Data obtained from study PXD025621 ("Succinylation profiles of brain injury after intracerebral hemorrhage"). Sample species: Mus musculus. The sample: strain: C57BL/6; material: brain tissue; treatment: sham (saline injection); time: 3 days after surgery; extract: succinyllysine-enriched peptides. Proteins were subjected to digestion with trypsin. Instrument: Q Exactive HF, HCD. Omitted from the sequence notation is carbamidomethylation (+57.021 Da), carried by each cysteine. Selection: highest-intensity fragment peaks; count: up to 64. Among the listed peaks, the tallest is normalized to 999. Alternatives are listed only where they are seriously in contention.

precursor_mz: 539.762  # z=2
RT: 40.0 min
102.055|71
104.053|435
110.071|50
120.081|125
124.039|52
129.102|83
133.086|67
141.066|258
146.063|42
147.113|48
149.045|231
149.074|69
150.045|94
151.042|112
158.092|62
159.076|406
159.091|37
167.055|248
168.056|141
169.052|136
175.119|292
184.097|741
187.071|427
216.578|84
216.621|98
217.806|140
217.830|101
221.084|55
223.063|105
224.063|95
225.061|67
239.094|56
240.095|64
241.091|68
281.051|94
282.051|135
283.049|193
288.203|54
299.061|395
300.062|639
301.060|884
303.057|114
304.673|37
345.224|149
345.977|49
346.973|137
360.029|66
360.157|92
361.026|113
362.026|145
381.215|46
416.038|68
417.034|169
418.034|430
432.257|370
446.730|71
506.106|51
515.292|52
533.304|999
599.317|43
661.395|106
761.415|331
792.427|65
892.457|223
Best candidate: GEMK(succ)TSGLR (0.90)
Mods: succinylation on K4 | Intensity explained: 35% | Backbone bonds with an ion: 7 of 8 | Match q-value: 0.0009 | Protein: NADH dehydrogenase [ubiquinone] flavoprotein 1, mitochondrial (Ndufv1, Q91YT0) | Organism: Mus musculus
Explained peaks: 102.055 (immonium E), 104.053 (immonium M), 158.092 (y1-NH3+), 159.076 (a2+), 175.119 (y1+), 187.071 (b2+), 288.203 (y2+), 345.224 (y3+), 381.215 (y6++), 432.257 (y4+), 446.730 (y7++), 515.292 (y5-H2O+), 533.304 (y5+), 761.415 (y6+), 892.457 (y7+)